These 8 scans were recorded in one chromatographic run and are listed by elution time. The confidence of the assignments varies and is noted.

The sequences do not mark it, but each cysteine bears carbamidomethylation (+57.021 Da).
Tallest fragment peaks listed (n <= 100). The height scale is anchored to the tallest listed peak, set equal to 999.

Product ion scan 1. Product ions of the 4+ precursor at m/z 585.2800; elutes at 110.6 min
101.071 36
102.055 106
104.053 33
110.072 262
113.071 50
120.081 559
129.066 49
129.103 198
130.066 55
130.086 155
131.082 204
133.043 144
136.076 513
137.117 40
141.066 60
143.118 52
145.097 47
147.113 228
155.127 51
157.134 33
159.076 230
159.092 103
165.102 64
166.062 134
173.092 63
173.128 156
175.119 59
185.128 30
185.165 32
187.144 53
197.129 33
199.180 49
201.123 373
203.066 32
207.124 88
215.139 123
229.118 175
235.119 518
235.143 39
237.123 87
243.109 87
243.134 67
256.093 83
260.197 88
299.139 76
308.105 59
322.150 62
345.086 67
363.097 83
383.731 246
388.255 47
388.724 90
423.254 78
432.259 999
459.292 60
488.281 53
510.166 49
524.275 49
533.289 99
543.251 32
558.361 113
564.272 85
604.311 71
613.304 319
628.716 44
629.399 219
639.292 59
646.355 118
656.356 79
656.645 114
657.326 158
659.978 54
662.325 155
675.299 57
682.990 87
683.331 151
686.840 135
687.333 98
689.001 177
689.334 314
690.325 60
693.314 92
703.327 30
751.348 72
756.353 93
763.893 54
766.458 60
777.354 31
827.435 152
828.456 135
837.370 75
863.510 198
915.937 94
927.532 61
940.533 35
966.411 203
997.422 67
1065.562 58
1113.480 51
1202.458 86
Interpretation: ASDPHSLEEFCSDPHAVAGALK (prob. 90%)
Annotated peaks: 147.113: y1; 260.197: y2; 388.255: y4; 459.292: y5; 558.361: y6; 629.399: y7; 766.458: y8; 383.731: y8^2; 863.510: y9; 432.259: y9^2; 1065.562: y11; 533.289: y11^2; 613.304: y12^2; 686.840: y13^2; 915.937: y17^2; 656.645: y18^3; 689.001: y19^3; 756.353: y21^3; 159.076: b2; 837.370: b8; 966.411: b9; 1113.480: b10; 129.103: y1-H2O; 130.086: y1-NH3; 141.066: b2-H2O; 256.093: b3-H2O; 690.325: b7-H2O; 131.082: a2; 101.071: int. AG-CO; 129.066: int. AG; 157.134: int. AL-CO; 173.128: int. SL-CO; 185.128: int. AL; 201.123: int. SL; 203.066: int. SD; 207.124: int. PH-CO; 215.139: int. LE-CO; 235.119: int. PH; 243.134: int. LE; 308.105: int. FC; 322.150: int. PHS; 345.086: int. CSD-H2O; 363.097: int. CSD; 510.166: int. FCSD; 102.055: E immonium; 110.072: H immonium; 120.081: F immonium; 133.043: C(cam) immonium; 689.334: y19^3 iso1

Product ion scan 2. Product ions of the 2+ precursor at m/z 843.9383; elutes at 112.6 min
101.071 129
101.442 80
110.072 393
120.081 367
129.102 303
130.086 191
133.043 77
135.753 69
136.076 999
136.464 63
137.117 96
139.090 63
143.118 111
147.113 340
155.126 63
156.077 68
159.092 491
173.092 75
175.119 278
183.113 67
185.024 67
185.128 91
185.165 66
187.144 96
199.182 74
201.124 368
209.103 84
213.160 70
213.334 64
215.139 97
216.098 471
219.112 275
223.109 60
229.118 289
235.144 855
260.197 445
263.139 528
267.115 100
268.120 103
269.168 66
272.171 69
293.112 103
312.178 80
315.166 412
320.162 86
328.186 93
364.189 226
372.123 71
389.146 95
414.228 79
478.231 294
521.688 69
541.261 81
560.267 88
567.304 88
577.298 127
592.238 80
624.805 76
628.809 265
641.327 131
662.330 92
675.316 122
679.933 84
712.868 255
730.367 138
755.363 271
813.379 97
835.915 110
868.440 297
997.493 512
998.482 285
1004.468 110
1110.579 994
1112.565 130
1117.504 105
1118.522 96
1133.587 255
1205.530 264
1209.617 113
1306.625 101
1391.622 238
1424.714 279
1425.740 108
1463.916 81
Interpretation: YVTNVLEINHEDLK (prob. 99%)
Annotated peaks: 147.113: y1; 260.197: y2; 641.327: y5; 755.363: y6; 868.440: y7; 997.493: y8; 1110.579: y9; 712.868: y12^2; 263.139: b2; 364.189: b3; 478.231: b4; 577.298: b5; 129.102: y1-H2O; 130.086: y1-NH3; 560.267: b5-NH3; 235.144: a2; 183.113: int. VT-H2O; 185.165: int. VL-CO; 201.124: int. VT; 213.160: int. VL; 216.098: int. TN; 229.118: int. DL; 315.166: int. VTN; 110.072: H immonium; 136.076: Y immonium

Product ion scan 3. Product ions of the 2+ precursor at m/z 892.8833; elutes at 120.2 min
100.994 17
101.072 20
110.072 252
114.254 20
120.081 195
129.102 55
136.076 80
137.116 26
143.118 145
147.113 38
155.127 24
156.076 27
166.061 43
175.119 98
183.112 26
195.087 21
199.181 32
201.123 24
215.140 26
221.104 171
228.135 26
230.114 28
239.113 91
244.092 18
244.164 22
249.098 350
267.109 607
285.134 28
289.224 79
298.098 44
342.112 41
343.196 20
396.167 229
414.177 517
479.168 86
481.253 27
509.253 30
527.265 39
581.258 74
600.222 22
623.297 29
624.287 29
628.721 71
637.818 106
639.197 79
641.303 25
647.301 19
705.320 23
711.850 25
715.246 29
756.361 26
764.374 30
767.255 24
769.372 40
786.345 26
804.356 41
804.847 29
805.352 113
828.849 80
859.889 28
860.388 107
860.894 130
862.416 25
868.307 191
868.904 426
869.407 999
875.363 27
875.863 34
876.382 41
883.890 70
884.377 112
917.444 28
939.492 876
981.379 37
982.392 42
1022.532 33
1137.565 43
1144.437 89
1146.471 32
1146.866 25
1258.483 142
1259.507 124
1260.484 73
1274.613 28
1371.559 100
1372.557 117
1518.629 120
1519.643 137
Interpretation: EHFINYLTQCHCY (prob. 99%)
Annotated peaks: 342.112: y2; 479.168: y3; 639.197: y4; 767.255: y5; 868.307: y6; 981.379: y7; 1144.437: y8; 1258.483: y9; 1371.559: y10; 1518.629: y11; 267.109: b2; 414.177: b3; 527.265: b4; 641.303: b5; 804.356: b6; 917.444: b7; 249.098: b2-H2O; 396.167: b3-H2O; 509.253: b4-H2O; 623.297: b5-H2O; 624.287: b5-NH3; 786.345: b6-H2O; 239.113: a2; 883.890: prec-H2O^2; 884.377: prec-NH3^2; 228.135: int. IN; 230.114: int. TQ; 285.134: int. HF; 343.196: int. LTQ; 101.072: Q immonium; 110.072: H immonium; 120.081: F immonium; 136.076: Y immonium; 1372.557: y10 iso1; 1519.643: y11 iso1

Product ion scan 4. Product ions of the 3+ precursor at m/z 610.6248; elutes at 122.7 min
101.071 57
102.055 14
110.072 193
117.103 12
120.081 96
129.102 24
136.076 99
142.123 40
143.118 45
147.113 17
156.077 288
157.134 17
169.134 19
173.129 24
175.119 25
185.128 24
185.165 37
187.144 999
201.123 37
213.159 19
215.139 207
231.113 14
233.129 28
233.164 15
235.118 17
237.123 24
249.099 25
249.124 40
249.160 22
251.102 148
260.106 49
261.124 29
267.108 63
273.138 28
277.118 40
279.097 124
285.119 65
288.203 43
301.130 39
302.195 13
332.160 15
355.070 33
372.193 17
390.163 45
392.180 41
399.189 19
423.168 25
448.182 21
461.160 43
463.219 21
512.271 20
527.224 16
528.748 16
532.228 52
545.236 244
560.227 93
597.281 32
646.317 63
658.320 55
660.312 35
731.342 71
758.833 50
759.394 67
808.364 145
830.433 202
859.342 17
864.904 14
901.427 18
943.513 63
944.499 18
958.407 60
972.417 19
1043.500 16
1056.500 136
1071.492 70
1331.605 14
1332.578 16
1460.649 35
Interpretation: TIVCYHPSVDIPYEH (prob. 99%)
Annotated peaks: 156.077: y1; 285.119: y2; 448.182: y3; 545.236: y4; 658.320: y5; 1056.500: y9; 528.748: y9^2; 597.281: y10^2; 758.833: y12^2; 808.364: y13^2; 864.904: y14^2; 215.139: b2; 267.108: y2-H2O; 527.224: y4-H2O; 187.144: a2; 185.165: int. IV-CO; 213.159: int. IV; 233.129: int. PY-CO; 235.118: int. HP; 260.106: int. VC; 261.124: int. PY; 301.130: int. YH; 390.163: int. PYE; 399.189: int. PSVD; 423.168: int. VCY; 461.160: int. CYH; 512.271: int. PSVDI; 560.227: int. VCYH; 102.055: E immonium; 110.072: H immonium; 136.076: Y immonium

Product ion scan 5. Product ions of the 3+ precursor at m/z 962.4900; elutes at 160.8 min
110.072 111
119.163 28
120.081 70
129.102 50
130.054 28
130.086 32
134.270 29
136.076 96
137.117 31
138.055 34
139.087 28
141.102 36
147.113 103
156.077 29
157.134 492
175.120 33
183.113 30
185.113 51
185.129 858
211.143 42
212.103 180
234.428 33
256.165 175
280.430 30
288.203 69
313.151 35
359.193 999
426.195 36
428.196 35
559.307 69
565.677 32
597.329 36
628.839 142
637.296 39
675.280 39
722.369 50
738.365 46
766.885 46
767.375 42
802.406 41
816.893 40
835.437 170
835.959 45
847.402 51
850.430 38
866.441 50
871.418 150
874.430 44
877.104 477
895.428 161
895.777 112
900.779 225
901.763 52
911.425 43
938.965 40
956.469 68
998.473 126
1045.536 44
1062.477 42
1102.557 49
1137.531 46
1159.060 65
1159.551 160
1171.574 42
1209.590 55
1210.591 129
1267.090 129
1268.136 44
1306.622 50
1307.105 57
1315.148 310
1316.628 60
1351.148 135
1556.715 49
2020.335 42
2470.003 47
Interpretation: AIAPNTNNLVIAHSDQQVFEYSIPDK selected as M+1 (prob. 60%); AIAPNTNNLVIAHSDQ[Deamidated]QVFEYSIPDK (prob. 10%); AIAPNTNNLVIAHSDQQ[Deamidated]VFEYSIPDK (prob. 10%); something unlisted (prob. 20%)
Annotated peaks under the best match: 147.113: y1; 359.193: y3; 559.307: y5; 722.369: y6; 998.473: y8; 938.965: y16^2; 1159.060: y20^2; 1209.590: y21^2; 1315.148: y23^2; 877.104: y23^3; 900.779: y24^3; 185.129: b2; 256.165: b3; 129.102: y1-H2O; 130.086: y1-NH3; 1306.622: y23-NH3^2; 157.134: a2; 956.469: prec-NH3^3; 211.143: int. IP; 212.103: int. PN; 313.151: int. PNT; 110.072: H immonium; 120.081: F immonium; 136.076: Y immonium

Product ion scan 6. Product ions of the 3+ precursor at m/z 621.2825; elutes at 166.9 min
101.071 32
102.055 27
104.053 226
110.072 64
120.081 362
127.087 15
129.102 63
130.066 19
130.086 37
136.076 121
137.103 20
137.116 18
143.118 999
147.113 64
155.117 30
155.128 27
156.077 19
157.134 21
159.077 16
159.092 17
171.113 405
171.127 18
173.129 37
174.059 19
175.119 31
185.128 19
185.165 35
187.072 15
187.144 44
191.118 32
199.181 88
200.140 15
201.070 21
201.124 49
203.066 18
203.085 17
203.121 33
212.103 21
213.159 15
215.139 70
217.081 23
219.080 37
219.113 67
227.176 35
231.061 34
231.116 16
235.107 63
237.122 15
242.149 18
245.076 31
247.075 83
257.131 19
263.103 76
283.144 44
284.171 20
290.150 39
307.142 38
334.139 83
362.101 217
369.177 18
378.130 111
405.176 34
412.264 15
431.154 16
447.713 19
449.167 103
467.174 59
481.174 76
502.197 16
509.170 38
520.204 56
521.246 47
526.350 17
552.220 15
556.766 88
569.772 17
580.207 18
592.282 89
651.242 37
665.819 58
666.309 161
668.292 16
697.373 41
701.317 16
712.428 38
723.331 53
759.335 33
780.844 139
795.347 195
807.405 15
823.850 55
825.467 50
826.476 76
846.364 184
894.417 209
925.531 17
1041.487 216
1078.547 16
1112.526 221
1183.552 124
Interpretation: AVMDDFAAFVEKCCKA (prob. 99%)
Annotated peaks: 666.309: y5; 795.347: y6; 894.417: y7; 447.713: y7^2; 1041.487: y8; 521.246: y8^2; 1112.526: y9; 556.766: y9^2; 1183.552: y10; 592.282: y10^2; 665.819: y11^2; 723.331: y12^2; 780.844: y13^2; 846.364: y14^2; 171.113: b2; 200.140: y2-H2O; 201.124: y2-NH3; 520.204: y4-H2O; 143.118: a2; 191.118: int. FA-CO; 203.066: int. DD-CO; 203.121: int. VM-CO; 219.080: int. MD-CO; 219.113: int. FA; 231.061: int. DD; 231.116: int. VM; 235.107: int. DF-CO; 247.075: int. MD; 263.103: int. DF; 290.150: int. FAA; 334.139: int. DFA; 362.101: int. MDD; 378.130: int. DDF; 405.176: int. DFAA; 449.167: int. KCC; 509.170: int. MDDF; 102.055: E immonium; 104.053: M immonium; 120.081: F immonium

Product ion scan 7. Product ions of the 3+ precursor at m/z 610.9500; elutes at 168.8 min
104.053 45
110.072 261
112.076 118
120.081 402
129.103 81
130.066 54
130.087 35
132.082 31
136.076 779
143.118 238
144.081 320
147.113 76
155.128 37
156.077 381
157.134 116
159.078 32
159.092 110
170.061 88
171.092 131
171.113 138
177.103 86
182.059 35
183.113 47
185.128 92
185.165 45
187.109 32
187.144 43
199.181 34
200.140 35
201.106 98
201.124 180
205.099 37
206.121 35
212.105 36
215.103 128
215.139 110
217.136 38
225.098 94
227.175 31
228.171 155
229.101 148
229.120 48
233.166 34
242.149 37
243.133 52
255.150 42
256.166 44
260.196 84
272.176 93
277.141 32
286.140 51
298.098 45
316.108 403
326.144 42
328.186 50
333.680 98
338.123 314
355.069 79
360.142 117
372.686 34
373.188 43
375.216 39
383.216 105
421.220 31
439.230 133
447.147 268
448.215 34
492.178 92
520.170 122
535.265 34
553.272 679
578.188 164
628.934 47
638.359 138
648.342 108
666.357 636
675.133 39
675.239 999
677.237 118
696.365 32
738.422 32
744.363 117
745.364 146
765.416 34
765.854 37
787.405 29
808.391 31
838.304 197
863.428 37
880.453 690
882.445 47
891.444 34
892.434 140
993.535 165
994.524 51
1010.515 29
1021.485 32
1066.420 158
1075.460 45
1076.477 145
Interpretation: HSTINIVDIYPMMCH (prob. 99%)
Annotated peaks: 156.077: y1; 316.108: y2; 447.147: y3; 578.188: y4; 675.239: y5; 338.123: y5^2; 838.304: y6; 1066.420: y8; 225.098: b2; 326.144: b3; 439.230: b4; 553.272: b5; 277.141: b5^2; 666.357: b6; 333.680: b6^2; 383.216: b7^2; 880.453: b8; 993.535: b9; 298.098: y2-H2O; 421.220: b4-H2O; 535.265: b5-H2O; 648.342: b6-H2O; 863.428: b8-NH3; 638.359: a6; 187.109: int. VD-CO; 187.144: int. TI-CO; 201.106: int. PM-CO; 201.124: int. DI-CO; 215.103: int. VD; 215.139: int. TI; 229.101: int. PM; 229.120: int. DI; 328.186: int. IVD; 360.142: int. PMM; 520.170: int. PMMC; 104.053: M immonium; 110.072: H immonium; 136.076: Y immonium

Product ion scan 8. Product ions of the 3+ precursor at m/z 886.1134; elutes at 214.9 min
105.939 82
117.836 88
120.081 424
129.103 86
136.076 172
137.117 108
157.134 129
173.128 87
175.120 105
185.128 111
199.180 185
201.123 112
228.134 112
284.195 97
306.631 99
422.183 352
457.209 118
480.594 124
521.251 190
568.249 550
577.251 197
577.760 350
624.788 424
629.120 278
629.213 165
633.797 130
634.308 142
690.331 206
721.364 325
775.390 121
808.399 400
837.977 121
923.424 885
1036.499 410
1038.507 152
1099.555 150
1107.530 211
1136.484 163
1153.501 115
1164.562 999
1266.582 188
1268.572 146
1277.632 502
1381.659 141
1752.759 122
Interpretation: AIINDHGNCASLLLGAIDSSIVSCR (prob. 99%)
Annotated peaks: 175.120: y1; 422.183: y3; 521.251: y4; 808.399: y7; 923.424: y8; 1036.499: y9; 1107.530: y10; 1164.562: y11; 1277.632: y12; 185.128: b2; 721.364: b7; 1153.501: b11; 577.251: b11^2; 1266.582: b12; 633.797: b12^2; 690.331: b13^2; 775.390: b15^2; 1136.484: b11-NH3; 568.249: b11-H2O^2; 624.788: b12-H2O^2; 157.134: a2; 173.128: int. SL-CO; 201.123: int. SL; 228.134: int. IN; 284.195: int. LLG

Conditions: Organism: Homo sapiens. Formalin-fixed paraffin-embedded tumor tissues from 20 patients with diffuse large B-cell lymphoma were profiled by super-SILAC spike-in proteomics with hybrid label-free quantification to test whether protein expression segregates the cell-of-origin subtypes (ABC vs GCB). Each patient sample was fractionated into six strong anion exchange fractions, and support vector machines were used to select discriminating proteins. Recorded for this sample: material: formalin-fixed paraffin-embedded tumor tissue; clinical group: diffuse large B-cell lymphoma; mixed: patient tumor and super-SILAC cell line standard; extract: tryptic peptides, strong anion exchange fractionation. Fragmented using HCD.